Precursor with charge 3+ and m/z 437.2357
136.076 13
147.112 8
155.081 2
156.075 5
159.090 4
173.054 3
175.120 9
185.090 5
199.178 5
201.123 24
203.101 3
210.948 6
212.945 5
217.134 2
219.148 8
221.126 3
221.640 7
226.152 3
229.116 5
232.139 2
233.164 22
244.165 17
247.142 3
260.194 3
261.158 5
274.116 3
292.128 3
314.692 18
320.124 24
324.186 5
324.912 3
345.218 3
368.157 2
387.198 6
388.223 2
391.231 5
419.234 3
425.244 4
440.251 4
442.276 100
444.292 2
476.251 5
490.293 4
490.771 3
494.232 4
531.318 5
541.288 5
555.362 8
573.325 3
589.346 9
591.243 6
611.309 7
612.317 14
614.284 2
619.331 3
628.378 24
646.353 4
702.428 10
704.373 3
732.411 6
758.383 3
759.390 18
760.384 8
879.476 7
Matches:
1. DLTTFLESQKK (confidence 0.90)
Calculated monoisotopic mass: 1308.6925 Da | Precursor error: -5.5 ppm | Intensity explained: 13% | Measured neutral mass: 1308.685 Da
Assignments: 147.11 is y1; 201.12 is a2; 229.12 is b2; 440.25 is y7++; 490.29 is y4; 490.77 is y8++; 541.29 is y9++; 619.33 is y5; 732.41 is y6; 879.48 is y7

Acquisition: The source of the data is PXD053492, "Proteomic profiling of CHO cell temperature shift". The analysed material came from Cricetulus griseus. Experimental condition: strain: CHO-K1 (monoclonal antibody producing); material: cells; medium: SFM-II; treatment: 37 °C (no shift). Digested with trypsin. Instrument and fragmentation method: Orbitrap Eclipse, HCD.